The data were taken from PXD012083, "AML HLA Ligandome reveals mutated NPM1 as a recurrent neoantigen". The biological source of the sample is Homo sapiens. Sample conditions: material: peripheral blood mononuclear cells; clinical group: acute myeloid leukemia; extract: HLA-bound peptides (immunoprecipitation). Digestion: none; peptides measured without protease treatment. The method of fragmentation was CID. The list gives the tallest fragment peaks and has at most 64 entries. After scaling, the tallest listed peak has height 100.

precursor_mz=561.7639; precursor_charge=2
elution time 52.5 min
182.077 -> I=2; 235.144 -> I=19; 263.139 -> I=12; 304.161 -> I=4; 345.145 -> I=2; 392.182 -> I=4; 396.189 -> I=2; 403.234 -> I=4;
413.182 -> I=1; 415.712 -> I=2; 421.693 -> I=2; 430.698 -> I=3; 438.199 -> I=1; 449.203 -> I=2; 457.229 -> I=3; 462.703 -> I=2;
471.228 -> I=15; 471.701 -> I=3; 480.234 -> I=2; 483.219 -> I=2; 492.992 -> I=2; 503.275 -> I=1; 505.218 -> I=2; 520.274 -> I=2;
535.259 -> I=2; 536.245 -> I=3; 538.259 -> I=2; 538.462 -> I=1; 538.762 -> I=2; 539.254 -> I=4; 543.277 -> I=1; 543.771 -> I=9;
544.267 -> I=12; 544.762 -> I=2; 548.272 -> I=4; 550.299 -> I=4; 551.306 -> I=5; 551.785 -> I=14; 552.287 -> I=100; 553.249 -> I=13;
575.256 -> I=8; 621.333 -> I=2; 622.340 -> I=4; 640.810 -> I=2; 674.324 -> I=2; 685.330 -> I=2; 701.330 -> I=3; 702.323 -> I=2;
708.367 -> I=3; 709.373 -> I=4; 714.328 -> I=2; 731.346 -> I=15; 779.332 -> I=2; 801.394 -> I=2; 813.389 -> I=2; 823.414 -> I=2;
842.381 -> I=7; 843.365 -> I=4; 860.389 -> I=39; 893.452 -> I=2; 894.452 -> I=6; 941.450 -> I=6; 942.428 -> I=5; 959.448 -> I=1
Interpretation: YVEGVHQQY, 0.99
PTMs: none
Formula: C51H71N13O16
Calculated monoisotopic mass: 1121.5142 Da
Matched intensity: 42%
Bonds covered: 8 of 8
Measured neutral mass: 1121.513 Da
Stretches of unproven order: none
Peaks accounted for: {"y3": 438.199, "y4": 575.256, "y5": 674.324, "y6": 731.346, "y7": 860.389, "y7++": 430.698, "y8++": 480.234, "b2": 263.139, "b3": 392.182, "b4": 449.203, "b5": 548.272, "b6": 685.330, "b7": 813.389, "b8": 941.450, "b8++": 471.228, "y7-H2O": 842.381, "y7-NH3": 843.365, "y7-H2O++": 421.693, "y8-NH3": 942.428, "a2": 235.144, "a5": 520.274, "precursor-NH3++": 553.249}
Likely co-fragmented peptide: QVANSAFVER (2+), giving y2 304.161, y4 550.299, y5 621.333, y6 708.367, y8 893.452